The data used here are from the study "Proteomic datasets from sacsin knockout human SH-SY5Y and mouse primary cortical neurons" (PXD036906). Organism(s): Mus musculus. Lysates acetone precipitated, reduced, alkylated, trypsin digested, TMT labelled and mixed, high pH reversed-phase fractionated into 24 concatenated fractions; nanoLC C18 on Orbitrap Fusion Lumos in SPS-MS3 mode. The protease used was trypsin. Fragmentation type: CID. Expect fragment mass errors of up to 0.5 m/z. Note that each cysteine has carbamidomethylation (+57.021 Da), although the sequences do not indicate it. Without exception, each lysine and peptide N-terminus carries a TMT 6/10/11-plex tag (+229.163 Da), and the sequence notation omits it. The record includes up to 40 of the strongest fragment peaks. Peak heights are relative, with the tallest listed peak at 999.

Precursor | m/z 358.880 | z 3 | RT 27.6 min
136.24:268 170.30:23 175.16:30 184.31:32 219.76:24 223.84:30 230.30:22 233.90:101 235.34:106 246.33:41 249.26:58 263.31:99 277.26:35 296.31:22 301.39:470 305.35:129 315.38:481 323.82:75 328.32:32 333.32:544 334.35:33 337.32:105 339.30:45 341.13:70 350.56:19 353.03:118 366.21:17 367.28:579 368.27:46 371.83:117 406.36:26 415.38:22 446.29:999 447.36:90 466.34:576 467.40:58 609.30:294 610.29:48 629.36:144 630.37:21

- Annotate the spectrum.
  {"175.16": "y1", "246.33": "y2", "333.32": "y3", "446.29": "y4", "223.84": "y4(2+)", "609.30": "y5", "305.35": "y5(2+)", "367.28": "b1", "184.31": "b1(2+)", "466.34": "b2", "233.90": "b2(2+)", "629.36": "b3", "315.38": "b3(2+)", "371.83": "b4(2+)", "415.38": "b5(2+)", "339.30": "a1", "353.03": "precursor-H2O(3+)", "136.24": "Imm-Y", "368.27": "b1 iso1", "447.36": "y4 iso1", "467.40": "b2 iso1", "610.29": "y5 iso1", "630.37": "b3 iso1"}

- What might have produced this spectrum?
  1. HVYLSAR - 0.99

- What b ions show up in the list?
  b1, b2, b3, b4 and b5.

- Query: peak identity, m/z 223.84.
  m/z 223.84 = y4(2+); the last 4 residues (LSAR), charge 2+.